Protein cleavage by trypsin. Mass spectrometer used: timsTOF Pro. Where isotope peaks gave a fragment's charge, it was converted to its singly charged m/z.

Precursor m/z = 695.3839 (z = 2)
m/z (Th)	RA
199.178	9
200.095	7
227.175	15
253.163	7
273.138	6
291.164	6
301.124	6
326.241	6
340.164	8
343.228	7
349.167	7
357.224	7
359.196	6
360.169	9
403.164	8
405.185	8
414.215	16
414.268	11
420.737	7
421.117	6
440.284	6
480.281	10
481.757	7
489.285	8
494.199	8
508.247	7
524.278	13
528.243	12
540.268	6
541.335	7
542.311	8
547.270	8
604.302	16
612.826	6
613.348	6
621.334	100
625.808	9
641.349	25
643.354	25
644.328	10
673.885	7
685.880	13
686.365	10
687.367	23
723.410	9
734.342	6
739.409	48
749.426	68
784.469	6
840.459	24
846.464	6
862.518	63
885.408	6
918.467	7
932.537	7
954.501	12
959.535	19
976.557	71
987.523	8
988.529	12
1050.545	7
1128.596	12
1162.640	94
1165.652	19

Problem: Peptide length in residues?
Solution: 11 amino acid residues.

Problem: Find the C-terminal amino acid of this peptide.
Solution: R, arginine.

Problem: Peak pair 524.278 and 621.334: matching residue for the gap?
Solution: They sit 97.056 apart, and that matches proline (P) (residue mass 97.053).

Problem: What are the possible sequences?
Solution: NLWNLKPFTTR 0.99

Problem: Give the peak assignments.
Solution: 414.215 b3, 524.278 y4, 542.311 internal-WNLK, 604.302 y5-17, 613.348 a5, 621.334 y5, 641.349 b5, 749.426 y6, 862.518 y7, 959.535 y8-17, 976.557 y8, 1162.640 y9

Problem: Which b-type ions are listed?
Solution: b3 and b5.

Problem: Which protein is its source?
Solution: Signal transducer and activator of transcription 5A (Stat5a, P42230), residues 639 to 649.

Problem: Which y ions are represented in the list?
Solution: y4, y5, y6, y7, y8 and y9.

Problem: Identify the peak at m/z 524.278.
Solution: m/z 524.278 is due to y4, that is, the last 4 residues (FTTR), charge 1+.